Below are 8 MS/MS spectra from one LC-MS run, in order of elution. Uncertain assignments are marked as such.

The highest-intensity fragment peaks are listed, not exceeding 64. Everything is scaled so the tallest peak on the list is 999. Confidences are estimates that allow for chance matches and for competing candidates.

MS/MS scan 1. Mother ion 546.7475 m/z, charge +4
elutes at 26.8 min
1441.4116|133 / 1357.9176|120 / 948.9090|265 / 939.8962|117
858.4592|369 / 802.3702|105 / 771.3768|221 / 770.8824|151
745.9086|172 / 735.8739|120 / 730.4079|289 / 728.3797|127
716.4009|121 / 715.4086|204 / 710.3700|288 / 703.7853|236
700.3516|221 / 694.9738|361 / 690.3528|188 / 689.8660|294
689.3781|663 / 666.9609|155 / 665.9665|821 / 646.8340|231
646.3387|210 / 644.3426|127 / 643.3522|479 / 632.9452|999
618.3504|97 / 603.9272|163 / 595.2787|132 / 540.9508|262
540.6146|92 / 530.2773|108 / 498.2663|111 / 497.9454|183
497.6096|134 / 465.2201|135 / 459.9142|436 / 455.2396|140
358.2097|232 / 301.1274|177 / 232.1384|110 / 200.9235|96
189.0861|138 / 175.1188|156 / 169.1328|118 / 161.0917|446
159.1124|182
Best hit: no reliable match

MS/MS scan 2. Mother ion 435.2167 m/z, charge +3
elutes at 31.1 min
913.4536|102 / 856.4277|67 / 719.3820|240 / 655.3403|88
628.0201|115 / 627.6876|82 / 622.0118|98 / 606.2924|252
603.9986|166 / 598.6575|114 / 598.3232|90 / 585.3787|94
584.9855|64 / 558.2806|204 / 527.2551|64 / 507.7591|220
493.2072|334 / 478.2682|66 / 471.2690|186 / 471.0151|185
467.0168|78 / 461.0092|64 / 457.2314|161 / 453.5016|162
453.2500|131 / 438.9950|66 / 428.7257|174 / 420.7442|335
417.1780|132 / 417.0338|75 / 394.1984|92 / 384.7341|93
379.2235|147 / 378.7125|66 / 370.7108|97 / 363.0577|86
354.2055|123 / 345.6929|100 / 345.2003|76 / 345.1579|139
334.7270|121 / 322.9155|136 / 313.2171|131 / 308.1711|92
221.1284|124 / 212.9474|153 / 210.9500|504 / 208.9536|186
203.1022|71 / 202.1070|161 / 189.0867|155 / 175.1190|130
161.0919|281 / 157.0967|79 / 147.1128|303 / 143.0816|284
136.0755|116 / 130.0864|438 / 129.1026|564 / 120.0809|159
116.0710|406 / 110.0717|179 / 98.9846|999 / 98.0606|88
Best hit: not identified

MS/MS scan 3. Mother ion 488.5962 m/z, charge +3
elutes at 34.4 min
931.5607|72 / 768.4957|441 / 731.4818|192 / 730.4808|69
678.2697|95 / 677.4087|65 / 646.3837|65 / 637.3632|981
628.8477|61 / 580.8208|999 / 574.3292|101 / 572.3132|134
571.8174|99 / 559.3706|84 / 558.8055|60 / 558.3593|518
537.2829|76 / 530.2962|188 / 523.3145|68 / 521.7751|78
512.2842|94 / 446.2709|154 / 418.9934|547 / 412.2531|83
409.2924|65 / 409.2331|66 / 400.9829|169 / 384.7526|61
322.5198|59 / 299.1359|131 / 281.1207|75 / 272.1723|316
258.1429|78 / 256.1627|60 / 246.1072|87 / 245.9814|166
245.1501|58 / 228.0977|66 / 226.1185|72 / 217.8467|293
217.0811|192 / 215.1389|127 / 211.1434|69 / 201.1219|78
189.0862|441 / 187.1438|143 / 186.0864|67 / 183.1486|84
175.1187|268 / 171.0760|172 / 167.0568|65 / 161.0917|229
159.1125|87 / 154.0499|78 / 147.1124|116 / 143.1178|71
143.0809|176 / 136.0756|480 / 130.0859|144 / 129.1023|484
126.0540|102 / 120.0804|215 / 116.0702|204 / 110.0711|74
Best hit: SESGTAYPLPSKVK
Est. probability: 0.90
Mass error: +0.0 ppm
Protein match: Protein TANC1 (Tanc1, Q0VGY8)
Position in protein: 1609-1622
Species: Mus musculus
Residues the ladder does not order: S1-E2, S3-A6, P8-L9, P10-V13
Explained peaks:
mz,ion
558.3593,y5
129.1023,y1-18
136.0756,immonium Y
189.0862,a2
768.4957,y7
217.0811,b2
130.0859,y1-17
147.1124,y1
678.2697,b7-18
246.1072,int. SGT
412.2531,int. PSKV
931.5607,y8
228.0977,int. SGT-18
384.7526,y7^2

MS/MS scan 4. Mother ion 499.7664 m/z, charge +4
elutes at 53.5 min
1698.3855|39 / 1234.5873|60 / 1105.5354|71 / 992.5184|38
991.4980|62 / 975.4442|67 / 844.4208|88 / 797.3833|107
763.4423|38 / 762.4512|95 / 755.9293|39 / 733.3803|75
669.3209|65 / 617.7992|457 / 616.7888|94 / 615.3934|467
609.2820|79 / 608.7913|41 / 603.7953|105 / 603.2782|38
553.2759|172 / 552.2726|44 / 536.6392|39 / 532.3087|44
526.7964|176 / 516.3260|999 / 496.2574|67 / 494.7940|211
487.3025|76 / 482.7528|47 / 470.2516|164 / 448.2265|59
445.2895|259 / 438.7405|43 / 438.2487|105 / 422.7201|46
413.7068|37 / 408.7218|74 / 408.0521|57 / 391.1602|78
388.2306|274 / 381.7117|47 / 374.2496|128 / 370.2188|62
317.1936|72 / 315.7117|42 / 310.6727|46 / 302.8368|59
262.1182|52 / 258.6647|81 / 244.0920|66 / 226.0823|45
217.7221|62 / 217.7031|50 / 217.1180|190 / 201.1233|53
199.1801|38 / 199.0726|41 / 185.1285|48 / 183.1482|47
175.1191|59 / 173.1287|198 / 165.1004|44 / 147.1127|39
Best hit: unknown

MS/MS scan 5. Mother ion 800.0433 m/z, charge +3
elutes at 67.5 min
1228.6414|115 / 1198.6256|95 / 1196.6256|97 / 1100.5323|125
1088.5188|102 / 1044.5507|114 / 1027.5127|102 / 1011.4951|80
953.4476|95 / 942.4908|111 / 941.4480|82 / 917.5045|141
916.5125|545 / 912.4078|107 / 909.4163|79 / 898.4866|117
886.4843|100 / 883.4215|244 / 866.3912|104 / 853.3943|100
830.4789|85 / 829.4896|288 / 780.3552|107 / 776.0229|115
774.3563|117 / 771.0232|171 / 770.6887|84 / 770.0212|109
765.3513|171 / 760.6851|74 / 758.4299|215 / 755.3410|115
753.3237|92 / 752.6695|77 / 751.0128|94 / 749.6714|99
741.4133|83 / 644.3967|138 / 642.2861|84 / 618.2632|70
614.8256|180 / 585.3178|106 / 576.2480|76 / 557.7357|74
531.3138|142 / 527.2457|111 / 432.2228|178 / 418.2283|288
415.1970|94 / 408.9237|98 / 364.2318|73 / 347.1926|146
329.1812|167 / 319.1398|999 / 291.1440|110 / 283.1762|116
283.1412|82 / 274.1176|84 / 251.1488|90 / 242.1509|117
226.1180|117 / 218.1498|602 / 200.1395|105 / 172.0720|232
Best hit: unassigned

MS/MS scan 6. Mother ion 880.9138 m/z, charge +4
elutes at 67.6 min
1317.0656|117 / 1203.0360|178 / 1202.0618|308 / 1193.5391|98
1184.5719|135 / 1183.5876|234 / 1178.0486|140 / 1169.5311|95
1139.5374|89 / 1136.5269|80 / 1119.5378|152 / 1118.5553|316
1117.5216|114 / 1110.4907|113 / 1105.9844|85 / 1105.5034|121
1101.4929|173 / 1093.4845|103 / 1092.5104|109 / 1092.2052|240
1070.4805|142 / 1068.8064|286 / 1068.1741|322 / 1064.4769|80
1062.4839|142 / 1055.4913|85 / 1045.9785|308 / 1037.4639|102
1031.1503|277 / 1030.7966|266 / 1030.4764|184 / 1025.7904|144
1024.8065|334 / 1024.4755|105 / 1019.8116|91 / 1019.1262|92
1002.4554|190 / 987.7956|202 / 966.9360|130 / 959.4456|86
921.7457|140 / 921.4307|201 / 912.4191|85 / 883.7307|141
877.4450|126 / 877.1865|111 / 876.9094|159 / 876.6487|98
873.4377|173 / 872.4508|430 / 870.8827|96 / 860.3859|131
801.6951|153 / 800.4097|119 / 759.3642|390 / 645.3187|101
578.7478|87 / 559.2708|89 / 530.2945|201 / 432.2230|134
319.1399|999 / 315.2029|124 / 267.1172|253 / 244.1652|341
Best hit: not identified

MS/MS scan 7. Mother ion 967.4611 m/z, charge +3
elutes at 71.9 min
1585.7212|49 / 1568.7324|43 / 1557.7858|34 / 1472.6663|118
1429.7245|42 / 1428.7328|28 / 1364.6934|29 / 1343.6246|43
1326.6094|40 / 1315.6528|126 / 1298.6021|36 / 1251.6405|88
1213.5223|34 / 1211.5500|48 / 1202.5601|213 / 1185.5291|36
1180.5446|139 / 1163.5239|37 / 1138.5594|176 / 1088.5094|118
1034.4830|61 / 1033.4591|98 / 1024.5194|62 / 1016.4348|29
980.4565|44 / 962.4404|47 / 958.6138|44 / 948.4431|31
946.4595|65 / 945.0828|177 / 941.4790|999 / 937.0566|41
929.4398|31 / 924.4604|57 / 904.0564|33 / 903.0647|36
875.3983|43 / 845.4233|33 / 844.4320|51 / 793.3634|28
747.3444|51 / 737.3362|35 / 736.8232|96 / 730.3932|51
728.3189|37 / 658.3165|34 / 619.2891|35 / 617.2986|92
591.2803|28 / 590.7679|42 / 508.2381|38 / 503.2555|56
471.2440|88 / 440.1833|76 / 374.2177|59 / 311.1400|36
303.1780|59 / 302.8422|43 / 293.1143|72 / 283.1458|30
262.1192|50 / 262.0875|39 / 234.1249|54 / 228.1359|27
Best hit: unknown

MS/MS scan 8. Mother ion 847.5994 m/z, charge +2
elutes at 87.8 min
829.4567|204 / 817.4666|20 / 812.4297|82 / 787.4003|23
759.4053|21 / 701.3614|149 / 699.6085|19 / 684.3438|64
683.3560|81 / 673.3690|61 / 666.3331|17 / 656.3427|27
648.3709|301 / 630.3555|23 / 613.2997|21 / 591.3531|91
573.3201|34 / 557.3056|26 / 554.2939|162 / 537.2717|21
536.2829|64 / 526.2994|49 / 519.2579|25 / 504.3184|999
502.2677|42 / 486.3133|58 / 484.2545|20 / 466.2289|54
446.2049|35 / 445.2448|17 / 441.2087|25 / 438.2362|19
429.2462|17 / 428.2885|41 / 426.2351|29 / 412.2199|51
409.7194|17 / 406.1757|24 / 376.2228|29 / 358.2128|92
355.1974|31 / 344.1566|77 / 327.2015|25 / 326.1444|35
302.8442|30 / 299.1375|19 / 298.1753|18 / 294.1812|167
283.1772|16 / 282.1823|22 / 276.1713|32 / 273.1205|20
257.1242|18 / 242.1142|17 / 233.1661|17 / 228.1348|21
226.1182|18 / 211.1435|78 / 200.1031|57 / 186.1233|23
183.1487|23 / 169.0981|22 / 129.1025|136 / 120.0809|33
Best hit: none found

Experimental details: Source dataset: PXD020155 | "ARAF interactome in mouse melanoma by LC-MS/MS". Organism of origin: Mus musculus. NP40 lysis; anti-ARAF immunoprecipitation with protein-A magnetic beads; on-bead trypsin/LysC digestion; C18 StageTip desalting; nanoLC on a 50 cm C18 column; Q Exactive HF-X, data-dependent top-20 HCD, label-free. Sample details: strain: NRAS-mutated mouse melanoma cells; material: cultured melanoma cells; medium: HAM F-12 with 10% fetal bovine serum; extract: anti-ARAF immunoprecipitation, on-bead tryptic digest. The proteins had been digested by trypsin. Measured on Q Exactive HF-X (HCD).